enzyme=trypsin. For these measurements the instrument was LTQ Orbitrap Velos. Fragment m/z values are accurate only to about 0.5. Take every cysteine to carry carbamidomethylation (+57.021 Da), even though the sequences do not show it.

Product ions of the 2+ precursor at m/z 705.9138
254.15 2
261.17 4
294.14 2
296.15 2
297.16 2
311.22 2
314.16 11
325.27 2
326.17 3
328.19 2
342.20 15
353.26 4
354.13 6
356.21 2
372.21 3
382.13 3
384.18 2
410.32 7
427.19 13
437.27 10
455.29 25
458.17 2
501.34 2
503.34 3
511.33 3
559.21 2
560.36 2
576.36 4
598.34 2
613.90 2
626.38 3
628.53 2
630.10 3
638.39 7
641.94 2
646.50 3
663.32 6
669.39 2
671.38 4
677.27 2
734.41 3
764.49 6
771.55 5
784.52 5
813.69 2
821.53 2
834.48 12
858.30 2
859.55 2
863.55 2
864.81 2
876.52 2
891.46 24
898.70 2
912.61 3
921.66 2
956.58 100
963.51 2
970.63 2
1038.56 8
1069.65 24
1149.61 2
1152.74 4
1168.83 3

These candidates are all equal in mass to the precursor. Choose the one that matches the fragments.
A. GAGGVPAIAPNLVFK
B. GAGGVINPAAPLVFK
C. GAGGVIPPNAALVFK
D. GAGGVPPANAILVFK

The answer is C. Matched b and y ions by option: 6 for A, 8 for B, 11 for C and 6 for D.

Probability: 0.99
Annotation: y2 at 294.14 | y9 at 956.58 | y10 at 1069.65 | y11 at 1168.83 | b5 at 342.20 | b6 at 455.29 | b10 at 834.48 | y5-NH3 at 560.36 | b6-H2O at 437.27 | a5 at 314.16 | a6 at 427.19